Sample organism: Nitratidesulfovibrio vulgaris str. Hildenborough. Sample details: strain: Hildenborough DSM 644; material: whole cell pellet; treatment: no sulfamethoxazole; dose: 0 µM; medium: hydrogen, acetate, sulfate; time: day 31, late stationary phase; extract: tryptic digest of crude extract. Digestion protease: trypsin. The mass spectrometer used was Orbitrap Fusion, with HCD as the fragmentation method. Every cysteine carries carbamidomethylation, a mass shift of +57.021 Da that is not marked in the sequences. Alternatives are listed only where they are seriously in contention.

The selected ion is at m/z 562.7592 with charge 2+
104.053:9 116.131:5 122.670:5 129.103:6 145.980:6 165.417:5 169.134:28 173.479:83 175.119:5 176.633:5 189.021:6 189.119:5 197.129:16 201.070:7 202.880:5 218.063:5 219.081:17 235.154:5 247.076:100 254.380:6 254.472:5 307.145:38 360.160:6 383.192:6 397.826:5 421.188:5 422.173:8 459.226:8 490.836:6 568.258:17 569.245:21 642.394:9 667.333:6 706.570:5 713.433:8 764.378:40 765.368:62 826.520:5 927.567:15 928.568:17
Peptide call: MDIPVFN(+0.98)CK - 0.90
Modifications: deamidation on N7
Elemental formula: C49H77N11O15S2
Precursor error: -0.3 ppm
Explained intensity: 52%
Backbone bonds with an ion: 5 of 8
Protein: Glutamine synthetase, type I (glnA, Q725N2)
Protein positions: 1-9
What each peak is:
104.053 9 immonium M
116.131 5 n/a
122.670 5 n/a
129.103 6 y1-H2O+
145.980 6 n/a
165.417 5 n/a
169.134 28 internal PV-CO
173.479 83 n/a
175.119 5 n/a
176.633 5 n/a
189.021 6 n/a
189.119 5 n/a
197.129 16 internal PV
201.070 7 n/a
202.880 5 n/a
218.063 5 n/a
219.081 17 a2+
235.154 5 n/a
247.076 100 b2+
254.380 6 n/a
254.472 5 n/a
307.145 38 y2+
360.160 6 b3+
383.192 6 y6++
397.826 5 n/a
421.188 5 n/a
422.173 8 y3+
459.226 8 internal PVFN(+0.98)
490.836 6 n/a
568.258 17 n/a
569.245 21 y4+
642.394 9 n/a
667.333 6 n/a
706.570 5 n/a
713.433 8 n/a
764.378 40 n/a
765.368 62 y6+
826.520 5 n/a
927.567 15 n/a
928.568 17 n/a